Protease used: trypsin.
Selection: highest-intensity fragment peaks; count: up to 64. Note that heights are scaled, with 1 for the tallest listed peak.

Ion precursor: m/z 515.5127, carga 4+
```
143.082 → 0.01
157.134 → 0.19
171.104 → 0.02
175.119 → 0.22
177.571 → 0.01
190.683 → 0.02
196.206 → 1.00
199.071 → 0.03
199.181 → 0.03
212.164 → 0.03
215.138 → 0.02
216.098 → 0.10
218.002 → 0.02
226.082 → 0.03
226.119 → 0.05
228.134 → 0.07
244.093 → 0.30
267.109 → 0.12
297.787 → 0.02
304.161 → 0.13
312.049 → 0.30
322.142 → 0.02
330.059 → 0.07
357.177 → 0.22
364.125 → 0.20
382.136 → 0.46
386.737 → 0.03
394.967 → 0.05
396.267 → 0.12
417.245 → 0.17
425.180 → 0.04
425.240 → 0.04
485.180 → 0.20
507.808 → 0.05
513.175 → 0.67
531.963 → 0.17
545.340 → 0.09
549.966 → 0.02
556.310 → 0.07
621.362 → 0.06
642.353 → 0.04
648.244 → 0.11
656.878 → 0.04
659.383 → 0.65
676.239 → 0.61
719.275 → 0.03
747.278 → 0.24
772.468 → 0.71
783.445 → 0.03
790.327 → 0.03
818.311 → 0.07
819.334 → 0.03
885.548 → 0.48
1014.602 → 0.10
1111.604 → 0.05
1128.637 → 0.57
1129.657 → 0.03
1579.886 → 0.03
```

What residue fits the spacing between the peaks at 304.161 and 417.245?
The peaks are 113.084 apart, matching leucine or isoleucine (L/I) with residue mass 113.084.

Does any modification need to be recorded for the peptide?
None.

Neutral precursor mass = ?
By the relation M = (m/z − 1.00728) × 4, M is 2058.022 Da.

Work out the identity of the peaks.
175.12 is y1; 304.16 is y2; 417.25 is y3; 545.34 is y4; 659.38 is y5; 772.47 is y6; 386.74 is y6(2+); 885.55 is y7; 1014.60 is y8; 1128.64 is y9; 621.36 is y10(2+); 656.88 is y11(2+); 267.11 is b2; 382.14 is b3; 513.18 is b4; 676.24 is b5; 747.28 is b6; 818.31 is b7; 642.35 is y5-NH3; 1111.60 is y9-NH3; 556.31 is y9-NH3(2+); 364.13 is b3-H2O; 485.18 is a4; 648.24 is a5; 143.08 is internal-AA; 216.10 is internal-NE-CO; 226.08 is internal-NE-H2O; 228.13 is internal-IN; 244.09 is internal-NE; 357.18 is internal-INE

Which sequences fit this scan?
HEDMYAAINELINKLER
Confidence: very strong, 99%
Next best: nothing close

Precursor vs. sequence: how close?
Expected m/z 515.5124; deviation +0.6 ppm.